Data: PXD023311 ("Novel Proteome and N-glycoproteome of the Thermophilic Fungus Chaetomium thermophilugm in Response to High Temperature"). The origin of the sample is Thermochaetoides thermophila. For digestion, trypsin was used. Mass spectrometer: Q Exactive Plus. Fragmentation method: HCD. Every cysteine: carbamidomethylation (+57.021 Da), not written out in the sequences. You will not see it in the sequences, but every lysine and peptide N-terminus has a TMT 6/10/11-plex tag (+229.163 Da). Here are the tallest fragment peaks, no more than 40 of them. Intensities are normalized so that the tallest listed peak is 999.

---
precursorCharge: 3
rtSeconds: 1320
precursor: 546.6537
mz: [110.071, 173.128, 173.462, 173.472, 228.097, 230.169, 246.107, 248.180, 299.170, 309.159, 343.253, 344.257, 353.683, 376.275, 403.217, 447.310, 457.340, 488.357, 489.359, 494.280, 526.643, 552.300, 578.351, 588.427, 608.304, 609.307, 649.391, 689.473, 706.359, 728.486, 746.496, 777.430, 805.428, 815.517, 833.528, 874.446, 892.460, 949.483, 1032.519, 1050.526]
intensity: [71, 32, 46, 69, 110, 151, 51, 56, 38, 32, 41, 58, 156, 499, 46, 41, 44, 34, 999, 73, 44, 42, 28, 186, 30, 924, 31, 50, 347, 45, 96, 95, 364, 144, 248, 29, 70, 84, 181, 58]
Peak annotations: 376.28 is y1 +K, 489.36 is y2 +L, 588.43 is y3 +V, 689.47 is y4 +T, 746.50 is y5 +G, 833.53 is y6 +S, 494.28 is b2 +TY, 609.31 is b3 +D, 706.36 is b4 +P, 805.43 is b5 +V, 892.46 is b6 +S, 949.48 is b7 +G, 1050.53 is b8 +T, 728.49 is y5-H2O, 815.52 is y6-H2O, 874.45 is b6-H2O, 1032.52 is b8-H2O, 777.43 is a5, 228.10 is int(SGT-H2O), 246.11 is int(SGT), 230.17 is tag ion
Proposed sequence: TYDPVSGTVLK (secure)
Molecular formula: C69[13C]8H126N14[15N]2O22
Share of listed intensity explained: 84%
Cleavages seen: 9 of 10
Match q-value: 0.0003
From protein: SRP9 domain-containing protein (CTHT_0071070, G0SFJ6)
Protein's organism: Chaetomium thermophilum
Observed mass: 1636.939 Da